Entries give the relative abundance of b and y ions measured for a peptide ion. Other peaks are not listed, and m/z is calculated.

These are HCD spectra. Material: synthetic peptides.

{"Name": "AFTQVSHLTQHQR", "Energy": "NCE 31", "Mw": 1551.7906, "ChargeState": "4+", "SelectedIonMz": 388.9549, "mz_array": [175.1190, 219.1128, 220.6219, 303.1775, 307.1667, 335.1750, 336.1774, 369.2002, 391.7170, 440.2365, 460.2465, 503.7625, 553.2967, 568.2950, 617.3260, 667.8499, 669.3427, 782.4268, 919.4857, 1006.5177], "intensity_array": [28.0, 18.0, 9.0, 33.0, 3.0, 4.0, 4.0, 3.0, 12.0, 48.0, 58.0, 69.0, 69.0, 37.0, 10.0, 17.0, 100.0, 80.0, 11.0, 17.0], "ann": ["y1", "b2", "y3^2+", "y2", "y7^3+", "y5^2+", "y8^3+", "y9^3+", "y6^2+", "y3", "y7^2+", "y8^2+", "y9^2+", "y4", "y10^2+", "y11^2+", "y5", "y6", "y7", "y8"]}

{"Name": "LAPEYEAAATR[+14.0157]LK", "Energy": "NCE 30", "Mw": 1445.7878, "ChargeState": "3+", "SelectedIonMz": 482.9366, "mz_array": [147.1128, 185.1284, 260.1969, 266.1843, 301.7029, 337.2214, 372.7400, 430.3136, 437.2613, 518.7929, 531.3613, 583.3142, 602.3984, 631.8406, 667.3591, 673.4355, 744.4727, 873.5153, 1036.5786, 1165.6212], "intensity_array": [4.5, 26.9, 3.0, 1.5, 9.0, 6.0, 7.5, 4.5, 6.0, 38.8, 23.9, 32.8, 41.8, 100.0, 11.9, 35.8, 38.8, 22.4, 32.8, 7.5], "ann": ["y1", "b2", "y2", "y4^2+", "y5^2+", "y6^2+", "y7^2+", "y3", "y8^2+", "y9^2+", "y4", "y10^2+", "y5", "y11^2+", "y12^2+", "y6", "y7", "y8", "y9", "y10"]}

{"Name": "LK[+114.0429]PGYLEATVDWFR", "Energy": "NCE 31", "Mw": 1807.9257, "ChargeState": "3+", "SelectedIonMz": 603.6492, "mz_array": [175.1190, 322.1874, 337.1870, 356.2292, 361.6847, 393.7291, 458.2504, 493.7689, 508.2667, 510.3035, 623.2936, 673.3668, 722.3621, 727.3591, 744.3801, 786.4509, 823.4097, 894.4468, 915.4935, 986.5306, 1023.4894, 1087.5782], "intensity_array": [10.0, 9.0, 7.0, 27.0, 3.0, 7.0, 19.0, 6.0, 44.0, 2.0, 100.0, 60.0, 65.0, 7.0, 2.0, 45.0, 75.0, 66.0, 26.0, 10.0, 28.0, 5.0], "ann": ["y1", "y2", "b5^2+", "b2", "y5^2+", "b6^2+", "b7^2+", "b8^2+", "y3", "b4", "y4", "b5", "y5", "y12^2+", "b12^2+", "b6", "y6", "y7", "b7", "b8", "y8", "b9"]}

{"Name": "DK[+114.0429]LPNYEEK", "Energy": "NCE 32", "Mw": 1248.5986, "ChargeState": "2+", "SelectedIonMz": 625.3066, "mz_array": [147.1128, 276.1554, 358.1721, 390.1821, 405.1980, 471.2562, 567.7931, 568.2613, 682.3043, 779.3570, 892.4411, 1103.5004], "intensity_array": [4.0, 4.0, 14.0, 2.0, 4.0, 21.0, 1.0, 10.0, 6.0, 100.0, 36.0, 1.0], "ann": ["y1", "y2", "b2", "y6^2+", "y3", "b3", "y8^2+", "y4", "y5", "y6", "y7", "b8"]}

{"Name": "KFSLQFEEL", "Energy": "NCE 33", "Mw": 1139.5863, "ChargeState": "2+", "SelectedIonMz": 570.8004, "mz_array": [132.1019, 261.1445, 276.1707, 302.6763, 363.2027, 376.2105, 390.1871, 476.2867, 537.2555, 604.3453, 751.4138, 880.4564, 1009.4989], "intensity_array": [100.0, 14.3, 10.4, 6.5, 6.5, 1.3, 2.6, 9.1, 2.6, 24.7, 18.2, 19.5, 14.3], "ann": ["y1", "y2", "b2", "b5^2+", "b3", "b6^2+", "y3", "b4", "y4", "b5", "b6", "b7", "b8"]}

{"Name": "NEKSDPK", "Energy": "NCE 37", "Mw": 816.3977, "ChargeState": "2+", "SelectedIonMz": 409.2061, "mz_array": [147.1128, 244.0928, 244.1656, 372.1878, 459.2198, 574.2467, 574.3195], "intensity_array": [48.0, 8.0, 100.0, 1.0, 4.0, 15.0, 2.0], "ann": ["y1", "b2", "y2", "b3", "b4", "b5", "y5"]}

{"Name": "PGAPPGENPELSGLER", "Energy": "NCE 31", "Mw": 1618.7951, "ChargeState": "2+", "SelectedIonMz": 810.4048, "mz_array": [155.0815, 175.1190, 226.1186, 323.1714, 561.2991, 606.2882, 649.3228, 674.3832, 697.8492, 720.3311, 733.3677, 900.4785, 1014.5214, 1200.5854, 1297.6383, 1394.6910], "intensity_array": [5.0, 5.0, 10.0, 6.0, 3.0, 2.0, 10.0, 3.0, 100.0, 2.0, 2.0, 11.0, 6.0, 3.0, 16.0, 5.0], "ann": ["b2", "y1", "b3", "b4", "y5", "b7", "y12^2+", "y6", "y13^2+", "b8", "y14^2+", "y8", "y9", "y11", "y12", "y13"]}

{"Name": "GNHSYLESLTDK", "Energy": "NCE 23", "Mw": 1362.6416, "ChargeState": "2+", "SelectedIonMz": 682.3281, "mz_array": [147.1128, 172.0717, 262.1397, 309.1306, 363.1874, 396.1626, 476.2715, 559.2260, 563.3035, 596.7958, 609.2753, 653.8173, 672.3100, 692.3461, 801.3526, 805.4302, 888.3846, 968.4935, 1001.4687, 1055.5255, 1102.5164, 1192.5845, 1217.5433], "intensity_array": [11.0, 3.0, 11.0, 29.0, 11.0, 19.0, 4.0, 8.0, 15.0, 100.0, 2.0, 7.0, 9.0, 14.0, 10.0, 16.0, 4.0, 26.0, 4.0, 43.0, 4.0, 4.0, 8.0], "ann": ["y1", "b2", "y2", "b3", "y3", "b4", "y4", "b5", "y5", "y10^2+", "b11^2+", "y11^2+", "b6", "y6", "b7", "y7", "b8", "y8", "b9", "y9", "b10", "y10", "b11"]}

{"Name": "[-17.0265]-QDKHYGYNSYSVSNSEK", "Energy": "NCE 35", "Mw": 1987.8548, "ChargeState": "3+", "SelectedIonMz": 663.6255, "mz_array": [147.1128, 178.0842, 227.0663, 276.1554, 328.1454, 355.1612, 363.1874, 438.1878, 477.2303, 492.2201, 495.2092, 538.7252, 564.2624, 655.2834, 663.3308, 712.3049, 713.3071, 750.3629, 875.3682, 913.4261, 989.4112, 1000.4582, 1076.4432, 1114.5011], "intensity_array": [21.0, 2.0, 8.0, 9.0, 1.0, 3.0, 24.0, 4.0, 17.0, 7.0, 12.0, 11.0, 69.0, 17.0, 72.0, 14.0, 3.0, 100.0, 14.0, 23.0, 10.0, 13.0, 13.0, 3.0], "ann": ["y1", "b3^2+", "b2", "y2", "b5^2+", "b3", "y3", "b7^2+", "y4", "b4", "b8^2+", "b9^2+", "y5", "b5", "y6", "b6", "b12^2+", "y7", "b7", "y8", "b8", "y9", "b9", "y10"]}

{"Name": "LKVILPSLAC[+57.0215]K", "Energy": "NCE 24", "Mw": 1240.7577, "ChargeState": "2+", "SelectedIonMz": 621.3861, "mz_array": [147.1128, 242.1863, 307.1435, 341.2547, 378.1806, 454.3388, 491.2646, 564.8441, 567.4229, 578.2966, 675.3494, 788.4335, 901.5176, 935.6288, 1000.5859, 1095.6594], "intensity_array": [3.0, 70.0, 5.0, 37.0, 4.0, 26.0, 2.0, 28.0, 44.0, 3.0, 100.0, 43.0, 62.0, 2.0, 95.0, 2.0], "ann": ["y1", "b2", "y2", "b3", "y3", "b4", "y4", "y10^2+", "b5", "y5", "y6", "y7", "y8", "b9", "y9", "b10"]}